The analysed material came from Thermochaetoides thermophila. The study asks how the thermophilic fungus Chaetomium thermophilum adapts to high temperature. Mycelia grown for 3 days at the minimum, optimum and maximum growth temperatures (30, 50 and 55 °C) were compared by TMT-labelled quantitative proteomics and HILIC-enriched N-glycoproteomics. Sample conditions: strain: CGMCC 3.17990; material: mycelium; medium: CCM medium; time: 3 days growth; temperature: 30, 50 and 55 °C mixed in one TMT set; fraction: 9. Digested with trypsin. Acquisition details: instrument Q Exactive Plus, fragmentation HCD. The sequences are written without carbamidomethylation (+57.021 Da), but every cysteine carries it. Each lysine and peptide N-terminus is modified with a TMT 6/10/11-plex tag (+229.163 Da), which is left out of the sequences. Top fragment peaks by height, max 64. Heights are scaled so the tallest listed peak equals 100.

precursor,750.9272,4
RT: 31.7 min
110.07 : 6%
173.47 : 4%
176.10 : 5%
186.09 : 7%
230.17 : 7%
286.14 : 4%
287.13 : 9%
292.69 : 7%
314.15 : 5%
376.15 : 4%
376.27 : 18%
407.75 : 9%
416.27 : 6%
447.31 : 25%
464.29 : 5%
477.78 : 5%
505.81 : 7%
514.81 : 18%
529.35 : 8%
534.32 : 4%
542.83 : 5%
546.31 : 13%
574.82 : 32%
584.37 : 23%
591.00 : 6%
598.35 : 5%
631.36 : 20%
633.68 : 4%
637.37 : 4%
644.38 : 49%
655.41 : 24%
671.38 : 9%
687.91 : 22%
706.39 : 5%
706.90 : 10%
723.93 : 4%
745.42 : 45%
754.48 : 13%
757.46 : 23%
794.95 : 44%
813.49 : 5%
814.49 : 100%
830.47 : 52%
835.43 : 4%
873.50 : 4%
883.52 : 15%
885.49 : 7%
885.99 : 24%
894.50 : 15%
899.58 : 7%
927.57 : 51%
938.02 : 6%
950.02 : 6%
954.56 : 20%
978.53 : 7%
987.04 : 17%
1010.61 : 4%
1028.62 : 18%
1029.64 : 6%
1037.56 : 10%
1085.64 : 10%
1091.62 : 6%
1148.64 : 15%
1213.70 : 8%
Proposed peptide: SVLDLGLTGQQAVDLLGHAEVAHAK
ID confidence: 99%
Modified residues: only the fixed ones
Elemental formula: C127[13C]8H224N34[15N]2O40
Monoisotopic mass: 2999.6810 Da
Precursor mass error: -0.4 ppm
Cleavages seen: 23 of 24
Protein match: UDP-glucose-glycoprotein glucosyltransferase-like protein (CTHT_0048990, G0SB58)
Protein positions: 383-407
Precursor neutral mass: 2999.680 Da
Residues whose order the peaks leave open: S1-V2
Assignments:
110.07 : 6% "imm. H"
173.47 : 4% "n/a"
176.10 : 5% "n/a"
186.09 : 7% "int GQ"
230.17 : 7% "intact tag"
286.14 : 4% "int DLG"
287.13 : 9% "int TGQ"
292.69 : 7% "y3++"
314.15 : 5% "int GQQ"
376.15 : 4% "n/a"
376.27 : 18% "y1"
407.75 : 9% "n/a"
416.27 : 6% "b2"
447.31 : 25% "y2"
464.29 : 5% "n/a"
477.78 : 5% "y7++"
505.81 : 7% "n/a"
514.81 : 18% "n/a"
529.35 : 8% "b3"
534.32 : 4% "n/a"
542.83 : 5% "n/a"
546.31 : 13% "y8++"
574.82 : 32% "y9++"
584.37 : 23% "y3"
591.00 : 6% "n/a"
598.35 : 5% "n/a"
631.36 : 20% "y10++"
633.68 : 4% "n/a"
637.37 : 4% "n/a"
644.38 : 49% "b4"
655.41 : 24% "y4"
671.38 : 9% "n/a"
687.91 : 22% "y11++"
706.39 : 5% "n/a"
706.90 : 10% "n/a"
723.93 : 4% "n/a"
745.42 : 45% "y12++"
754.48 : 13% "y5"
757.46 : 23% "b5"
794.95 : 44% "y13++"
813.49 : 5% "n/a"
814.49 : 100% "b6"
830.47 : 52% "y14++"
835.43 : 4% "n/a"
873.50 : 4% "n/a"
883.52 : 15% "y6"
885.49 : 7% "y15-H2O++"
885.99 : 24% "y15-NH3++"
894.50 : 15% "y15++"
899.58 : 7% "a7"
927.57 : 51% "b7"
938.02 : 6% "n/a"
950.02 : 6% "y16-NH3++"
954.56 : 20% "y7"
978.53 : 7% "y17-NH3++"
987.04 : 17% "y17++"
1010.61 : 4% "b8-H2O"
1028.62 : 18% "b8"
1029.64 : 6% "n/a"
1037.56 : 10% "y18++"
1085.64 : 10% "b9"
1091.62 : 6% "y8"
1148.64 : 15% "y9"
1213.70 : 8% "b10"